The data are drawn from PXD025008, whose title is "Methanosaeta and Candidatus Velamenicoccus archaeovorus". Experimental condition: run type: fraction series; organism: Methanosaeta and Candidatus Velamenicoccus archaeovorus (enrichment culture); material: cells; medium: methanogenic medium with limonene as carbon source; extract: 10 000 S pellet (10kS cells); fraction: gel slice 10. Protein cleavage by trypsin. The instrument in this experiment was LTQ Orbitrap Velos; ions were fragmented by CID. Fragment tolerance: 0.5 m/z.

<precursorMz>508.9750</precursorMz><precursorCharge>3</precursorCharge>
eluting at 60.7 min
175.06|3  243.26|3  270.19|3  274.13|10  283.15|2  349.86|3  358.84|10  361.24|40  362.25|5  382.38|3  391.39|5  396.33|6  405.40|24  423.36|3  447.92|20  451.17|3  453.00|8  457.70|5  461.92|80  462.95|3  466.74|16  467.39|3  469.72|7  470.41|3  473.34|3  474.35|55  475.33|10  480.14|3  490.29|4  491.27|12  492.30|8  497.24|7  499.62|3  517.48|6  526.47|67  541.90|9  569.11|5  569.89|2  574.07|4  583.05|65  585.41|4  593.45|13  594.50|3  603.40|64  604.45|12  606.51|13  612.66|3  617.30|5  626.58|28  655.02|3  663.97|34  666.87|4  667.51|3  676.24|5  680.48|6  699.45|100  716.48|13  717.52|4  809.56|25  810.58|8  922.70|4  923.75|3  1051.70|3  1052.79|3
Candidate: LRLPISELELSVR
Match confidence: high
Lower-ranked matches: none
PTMs: none
Molecular formula: C68H121N19O20
Calculated monoisotopic mass: 1523.9035 Da
Intensity explained: 77%
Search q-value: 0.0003
Precursor neutral mass: 1523.903 Da
Order not shown by the fragments: L1-R2, L3-I5, V12-R13
Marked peaks: 270.19 -> b2; 274.13 -> y2; 358.84 -> y6++; 361.24 -> y3; 362.25 -> y3 isotope; 396.33 -> b7-H2O++; 405.40 -> b7++; 423.36 -> y7++; 453.00 -> b8-H2O++; 461.92 -> b8++; 466.74 -> y8++; 474.35 -> y4; 475.33 -> y4 isotope; 526.47 -> b9++; 583.05 -> b10++; 585.41 -> y5-H2O; 593.45 -> b5; 594.50 -> b5 isotope; 603.40 -> y5; 604.45 -> y5 isotope; 626.58 -> b11++; 680.48 -> b6; 699.45 -> y6-NH3; 716.48 -> y6; 717.52 -> y6 isotope; 809.56 -> b7; 810.58 -> b7 isotope; 922.70 -> b8; 923.75 -> b8 isotope; 1051.70 -> b9